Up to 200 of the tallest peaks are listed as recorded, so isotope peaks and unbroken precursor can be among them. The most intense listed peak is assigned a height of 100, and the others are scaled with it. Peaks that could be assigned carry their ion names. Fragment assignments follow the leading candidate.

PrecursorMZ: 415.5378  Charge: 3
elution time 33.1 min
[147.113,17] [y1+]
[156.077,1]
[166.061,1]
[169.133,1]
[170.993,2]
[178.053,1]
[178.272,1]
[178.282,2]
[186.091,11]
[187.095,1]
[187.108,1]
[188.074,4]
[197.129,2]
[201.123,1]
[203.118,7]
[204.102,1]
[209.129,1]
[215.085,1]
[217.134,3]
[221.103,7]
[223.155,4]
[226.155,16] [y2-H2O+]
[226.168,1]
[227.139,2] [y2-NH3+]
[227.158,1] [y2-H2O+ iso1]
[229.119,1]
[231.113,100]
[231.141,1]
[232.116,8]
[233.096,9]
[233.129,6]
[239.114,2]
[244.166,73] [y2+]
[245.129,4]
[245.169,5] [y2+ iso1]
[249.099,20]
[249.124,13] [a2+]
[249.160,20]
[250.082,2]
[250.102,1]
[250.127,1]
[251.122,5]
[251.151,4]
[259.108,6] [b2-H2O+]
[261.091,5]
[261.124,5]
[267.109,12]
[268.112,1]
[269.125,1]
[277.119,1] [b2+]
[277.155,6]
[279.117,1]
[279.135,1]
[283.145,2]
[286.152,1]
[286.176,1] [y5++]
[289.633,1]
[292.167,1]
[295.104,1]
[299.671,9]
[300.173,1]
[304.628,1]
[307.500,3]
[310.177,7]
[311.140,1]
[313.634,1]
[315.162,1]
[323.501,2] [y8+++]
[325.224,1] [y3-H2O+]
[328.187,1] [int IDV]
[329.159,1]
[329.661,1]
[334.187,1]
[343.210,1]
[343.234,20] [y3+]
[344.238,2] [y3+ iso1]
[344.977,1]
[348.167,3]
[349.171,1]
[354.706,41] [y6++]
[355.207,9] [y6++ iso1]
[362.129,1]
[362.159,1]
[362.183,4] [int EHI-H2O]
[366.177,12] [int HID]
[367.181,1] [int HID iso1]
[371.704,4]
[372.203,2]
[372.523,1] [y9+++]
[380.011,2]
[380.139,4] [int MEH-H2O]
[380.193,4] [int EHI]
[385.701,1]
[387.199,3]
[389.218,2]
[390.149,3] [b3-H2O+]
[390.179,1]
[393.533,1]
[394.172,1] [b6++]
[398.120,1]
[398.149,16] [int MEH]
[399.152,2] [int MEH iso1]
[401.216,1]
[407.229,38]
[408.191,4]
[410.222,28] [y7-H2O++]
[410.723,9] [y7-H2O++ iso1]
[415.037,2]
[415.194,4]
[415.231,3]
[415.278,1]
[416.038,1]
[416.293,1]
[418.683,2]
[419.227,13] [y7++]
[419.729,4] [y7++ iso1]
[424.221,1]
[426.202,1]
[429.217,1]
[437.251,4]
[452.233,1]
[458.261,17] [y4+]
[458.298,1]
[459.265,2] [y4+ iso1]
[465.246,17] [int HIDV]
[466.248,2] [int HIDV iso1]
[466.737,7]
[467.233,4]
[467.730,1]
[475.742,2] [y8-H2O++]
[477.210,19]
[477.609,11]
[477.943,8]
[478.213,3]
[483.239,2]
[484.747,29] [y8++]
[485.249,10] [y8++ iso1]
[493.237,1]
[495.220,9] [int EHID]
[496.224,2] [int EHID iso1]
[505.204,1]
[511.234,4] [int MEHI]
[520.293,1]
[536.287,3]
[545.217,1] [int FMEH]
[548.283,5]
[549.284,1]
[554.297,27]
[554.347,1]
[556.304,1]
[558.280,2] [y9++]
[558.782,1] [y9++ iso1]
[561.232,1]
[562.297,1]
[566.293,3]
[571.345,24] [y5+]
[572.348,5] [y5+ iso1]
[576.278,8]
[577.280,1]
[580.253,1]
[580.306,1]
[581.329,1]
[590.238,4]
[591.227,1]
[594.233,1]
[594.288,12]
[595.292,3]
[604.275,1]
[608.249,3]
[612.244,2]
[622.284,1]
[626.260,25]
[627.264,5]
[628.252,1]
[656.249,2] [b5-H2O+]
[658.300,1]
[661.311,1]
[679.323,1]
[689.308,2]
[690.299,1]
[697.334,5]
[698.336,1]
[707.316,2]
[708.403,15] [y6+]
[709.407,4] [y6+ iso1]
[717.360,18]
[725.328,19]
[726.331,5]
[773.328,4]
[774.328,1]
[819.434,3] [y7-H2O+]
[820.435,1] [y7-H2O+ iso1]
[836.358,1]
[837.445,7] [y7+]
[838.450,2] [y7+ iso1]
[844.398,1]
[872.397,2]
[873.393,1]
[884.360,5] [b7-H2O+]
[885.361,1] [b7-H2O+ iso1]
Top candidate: EFMEHIDVPK - 99%
Error: +0.7 ppm | Cleavages seen: 9 of 9 | Protein match: M-phase phosphoprotein 9 (MPHOSPH9, Q99550) | Precursor neutral mass: 1243.592 Da

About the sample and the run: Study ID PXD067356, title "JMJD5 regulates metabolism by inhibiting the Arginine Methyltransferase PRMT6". The study covers Homo sapiens and Mus musculus. Sample details: genotype: JMJD5 wild type. The sample was digested using trypsin. Instrument: Orbitrap Fusion Lumos; fragmentation: HCD.